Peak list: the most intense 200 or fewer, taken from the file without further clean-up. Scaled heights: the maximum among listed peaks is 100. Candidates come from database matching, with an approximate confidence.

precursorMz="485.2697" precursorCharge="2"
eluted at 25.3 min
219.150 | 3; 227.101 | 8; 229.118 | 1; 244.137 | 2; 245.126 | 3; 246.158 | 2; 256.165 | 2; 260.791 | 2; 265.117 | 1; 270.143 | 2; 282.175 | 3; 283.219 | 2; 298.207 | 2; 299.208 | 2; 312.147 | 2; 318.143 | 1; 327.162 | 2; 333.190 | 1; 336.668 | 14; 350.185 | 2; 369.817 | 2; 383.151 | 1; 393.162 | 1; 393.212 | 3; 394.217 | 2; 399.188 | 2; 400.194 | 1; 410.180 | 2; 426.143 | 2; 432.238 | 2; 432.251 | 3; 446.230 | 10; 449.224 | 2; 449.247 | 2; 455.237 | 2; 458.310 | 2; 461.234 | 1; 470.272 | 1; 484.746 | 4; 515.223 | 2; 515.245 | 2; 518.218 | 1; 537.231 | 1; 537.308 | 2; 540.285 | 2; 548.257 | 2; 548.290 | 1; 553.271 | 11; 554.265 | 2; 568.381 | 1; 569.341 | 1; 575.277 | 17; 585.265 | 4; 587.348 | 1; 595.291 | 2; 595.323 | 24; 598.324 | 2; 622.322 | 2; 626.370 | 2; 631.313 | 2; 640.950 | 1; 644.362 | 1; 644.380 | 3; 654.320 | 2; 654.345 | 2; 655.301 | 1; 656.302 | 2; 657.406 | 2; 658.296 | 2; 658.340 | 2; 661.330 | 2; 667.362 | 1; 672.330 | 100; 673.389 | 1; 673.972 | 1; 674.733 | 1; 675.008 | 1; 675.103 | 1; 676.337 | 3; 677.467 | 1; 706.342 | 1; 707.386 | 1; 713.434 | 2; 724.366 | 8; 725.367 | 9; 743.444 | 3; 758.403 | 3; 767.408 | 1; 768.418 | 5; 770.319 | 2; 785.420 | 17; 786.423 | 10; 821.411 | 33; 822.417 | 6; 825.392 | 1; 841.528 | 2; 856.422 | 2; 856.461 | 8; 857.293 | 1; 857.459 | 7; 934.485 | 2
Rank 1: IAIPEAEAR
Certainty: 99%
Elemental formula: C42H72N12O14
Monoisotopic mass: 968.5291 Da
Matched intensity: 46%
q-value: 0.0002
Protein match: Uncharacterized protein (CCNA_00236, A0A0H3C339)
Protein positions: 144-152
Measured neutral mass: 968.525 Da
Order not fixed by the main ion series: A6-E7, A8-R9
Fragment ions: 227.101 is int. PE, 246.158 is y2, 298.207 is b3, 336.668 is y6(2+), 393.212 is y7(2+), 446.230 is y4, 575.277 is y5, 654.320 is y6-H2O, 655.301 is y6-NH3, 672.330 is y6, 767.408 is y7-H2O, 785.420 is y7, 786.423 is y7 13C, 856.461 is y8, 857.459 is y8 13C
Probably co-isolated: FPEYVSAR (2+), giving 333.190 is y3, 537.231 is b4, 595.323 is y5, 724.366 is y6, 821.411 is y7

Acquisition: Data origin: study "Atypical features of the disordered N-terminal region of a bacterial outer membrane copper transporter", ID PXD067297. The sample was sourced from Caulobacter vibrioides NA1000. Conditions of this sample: strain: NA1000; medium: PYE. Proteolytic enzyme: trypsin. Instrument = timsTOF Pro.